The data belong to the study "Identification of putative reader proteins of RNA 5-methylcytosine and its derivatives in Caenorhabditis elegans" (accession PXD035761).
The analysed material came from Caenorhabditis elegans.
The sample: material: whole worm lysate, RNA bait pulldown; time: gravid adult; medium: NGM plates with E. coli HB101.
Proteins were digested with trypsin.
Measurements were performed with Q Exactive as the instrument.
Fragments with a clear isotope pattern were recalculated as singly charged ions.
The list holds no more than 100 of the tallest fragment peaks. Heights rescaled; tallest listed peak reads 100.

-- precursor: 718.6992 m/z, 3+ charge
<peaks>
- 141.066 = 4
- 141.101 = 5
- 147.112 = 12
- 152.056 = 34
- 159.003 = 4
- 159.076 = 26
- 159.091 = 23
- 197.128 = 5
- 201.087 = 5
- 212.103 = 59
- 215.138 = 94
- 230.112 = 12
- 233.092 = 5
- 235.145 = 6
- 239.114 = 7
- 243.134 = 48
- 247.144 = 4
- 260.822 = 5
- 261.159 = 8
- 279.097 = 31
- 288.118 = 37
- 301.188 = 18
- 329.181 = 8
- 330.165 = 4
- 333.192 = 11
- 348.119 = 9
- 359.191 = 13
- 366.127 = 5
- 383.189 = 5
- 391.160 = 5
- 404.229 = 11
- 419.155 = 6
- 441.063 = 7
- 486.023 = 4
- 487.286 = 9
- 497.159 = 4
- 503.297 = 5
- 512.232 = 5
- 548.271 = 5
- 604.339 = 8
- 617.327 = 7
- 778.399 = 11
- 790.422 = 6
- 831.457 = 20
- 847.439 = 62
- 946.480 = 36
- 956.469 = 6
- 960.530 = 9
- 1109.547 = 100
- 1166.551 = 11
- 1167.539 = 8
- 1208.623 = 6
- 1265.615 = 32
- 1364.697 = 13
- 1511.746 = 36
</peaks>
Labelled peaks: 147.112 is y1 +K | 359.191 is y3 +PD | 487.286 is y4 +K | 778.399 is y6 +YQ | 1166.551 is y9 +C(+57.02)EV | 1265.615 is y10 +V | 1364.697 is y11 +V | 1511.746 is y12 +F | 956.469 is y16++ | 243.134 is b2 +LE | 330.165 is b3 +S | 235.145 is y4-H2O++ | 383.189 is b4-H2O | 512.232 is b5-H2O | 215.138 is a2 | 288.118 is internal-ESA
Putative peptide: LESAEIFVVC(+57.02)EVYQKPDK
Estimated probability: 99%
Molecular formula: C97H152N22O31S | Error: +2.0 ppm | Matched intensity: 36% | Bond coverage: 10 of 17 | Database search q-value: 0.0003 | Species: Caenorhabditis elegans | Observed mass: 2153.076 Da